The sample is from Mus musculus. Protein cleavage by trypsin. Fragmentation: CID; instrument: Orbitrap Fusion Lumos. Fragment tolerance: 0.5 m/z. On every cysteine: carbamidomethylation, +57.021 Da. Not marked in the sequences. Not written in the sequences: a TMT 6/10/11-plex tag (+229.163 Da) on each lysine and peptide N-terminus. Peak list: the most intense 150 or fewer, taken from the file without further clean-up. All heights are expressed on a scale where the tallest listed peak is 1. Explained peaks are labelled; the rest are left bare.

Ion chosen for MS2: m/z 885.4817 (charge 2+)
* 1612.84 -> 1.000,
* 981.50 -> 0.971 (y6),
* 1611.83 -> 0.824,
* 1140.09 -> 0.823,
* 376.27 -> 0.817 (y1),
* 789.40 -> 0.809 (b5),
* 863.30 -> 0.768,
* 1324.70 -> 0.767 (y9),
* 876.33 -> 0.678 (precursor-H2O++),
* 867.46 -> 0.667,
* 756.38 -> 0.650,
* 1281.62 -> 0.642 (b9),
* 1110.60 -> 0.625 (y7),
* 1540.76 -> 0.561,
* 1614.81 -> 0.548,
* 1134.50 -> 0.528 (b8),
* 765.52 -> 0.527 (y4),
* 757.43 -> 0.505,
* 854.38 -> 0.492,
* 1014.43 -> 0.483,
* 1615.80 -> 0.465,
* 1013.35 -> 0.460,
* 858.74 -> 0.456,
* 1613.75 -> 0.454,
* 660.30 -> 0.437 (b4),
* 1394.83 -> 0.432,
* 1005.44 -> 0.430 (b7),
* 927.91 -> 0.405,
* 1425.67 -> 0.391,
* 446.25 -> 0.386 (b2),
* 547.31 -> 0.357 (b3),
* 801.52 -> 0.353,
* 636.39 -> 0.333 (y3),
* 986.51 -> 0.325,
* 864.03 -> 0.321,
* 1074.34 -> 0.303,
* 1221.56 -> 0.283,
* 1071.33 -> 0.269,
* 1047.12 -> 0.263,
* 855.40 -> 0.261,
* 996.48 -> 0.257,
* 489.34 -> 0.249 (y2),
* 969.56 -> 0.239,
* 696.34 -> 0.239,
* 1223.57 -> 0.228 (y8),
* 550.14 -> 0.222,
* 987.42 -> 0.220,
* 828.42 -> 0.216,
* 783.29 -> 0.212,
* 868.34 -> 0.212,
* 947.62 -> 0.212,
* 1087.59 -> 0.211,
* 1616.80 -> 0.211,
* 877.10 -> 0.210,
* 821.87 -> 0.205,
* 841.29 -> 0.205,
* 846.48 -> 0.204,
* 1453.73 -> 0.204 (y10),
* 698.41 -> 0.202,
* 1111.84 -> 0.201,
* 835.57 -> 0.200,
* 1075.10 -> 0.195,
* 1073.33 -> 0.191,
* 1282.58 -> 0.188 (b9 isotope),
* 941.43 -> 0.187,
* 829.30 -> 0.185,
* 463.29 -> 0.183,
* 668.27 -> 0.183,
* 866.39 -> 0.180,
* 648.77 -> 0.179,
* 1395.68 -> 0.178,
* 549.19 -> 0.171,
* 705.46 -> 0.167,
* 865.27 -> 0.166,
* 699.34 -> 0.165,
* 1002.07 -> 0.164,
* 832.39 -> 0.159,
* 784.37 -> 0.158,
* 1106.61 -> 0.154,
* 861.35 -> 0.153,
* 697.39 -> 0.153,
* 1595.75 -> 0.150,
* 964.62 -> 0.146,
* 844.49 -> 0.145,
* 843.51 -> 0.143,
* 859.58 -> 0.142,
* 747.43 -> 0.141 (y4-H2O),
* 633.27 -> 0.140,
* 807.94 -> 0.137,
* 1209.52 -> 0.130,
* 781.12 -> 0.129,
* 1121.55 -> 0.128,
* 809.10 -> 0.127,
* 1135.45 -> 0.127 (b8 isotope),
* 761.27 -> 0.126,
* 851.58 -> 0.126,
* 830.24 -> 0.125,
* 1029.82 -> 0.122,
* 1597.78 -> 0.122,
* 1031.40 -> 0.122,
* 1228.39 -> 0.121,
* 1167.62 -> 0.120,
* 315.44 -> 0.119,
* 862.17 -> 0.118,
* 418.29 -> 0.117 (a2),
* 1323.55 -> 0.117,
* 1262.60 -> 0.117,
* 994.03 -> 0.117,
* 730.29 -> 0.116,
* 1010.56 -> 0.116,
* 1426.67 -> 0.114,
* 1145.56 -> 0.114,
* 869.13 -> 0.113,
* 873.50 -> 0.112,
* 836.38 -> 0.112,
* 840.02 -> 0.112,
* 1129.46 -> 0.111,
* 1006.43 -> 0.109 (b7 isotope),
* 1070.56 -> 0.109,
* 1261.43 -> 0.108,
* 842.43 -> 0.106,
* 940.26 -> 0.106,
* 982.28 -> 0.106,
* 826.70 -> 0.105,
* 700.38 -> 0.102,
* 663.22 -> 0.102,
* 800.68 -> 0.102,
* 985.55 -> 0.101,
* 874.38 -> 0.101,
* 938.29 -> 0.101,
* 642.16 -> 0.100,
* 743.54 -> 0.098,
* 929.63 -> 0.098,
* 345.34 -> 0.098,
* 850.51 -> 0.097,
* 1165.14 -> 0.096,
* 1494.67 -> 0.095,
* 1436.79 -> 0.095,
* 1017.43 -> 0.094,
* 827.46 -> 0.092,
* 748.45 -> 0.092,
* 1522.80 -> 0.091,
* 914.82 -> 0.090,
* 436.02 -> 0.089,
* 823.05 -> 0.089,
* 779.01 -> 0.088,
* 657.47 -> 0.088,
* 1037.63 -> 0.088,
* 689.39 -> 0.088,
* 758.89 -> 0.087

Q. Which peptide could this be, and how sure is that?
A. SETLESEEFLK (almost certain, 99%)

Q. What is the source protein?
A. Prostatic acid phosphatase (Acp3, Q8CE08), residues 168 to 178.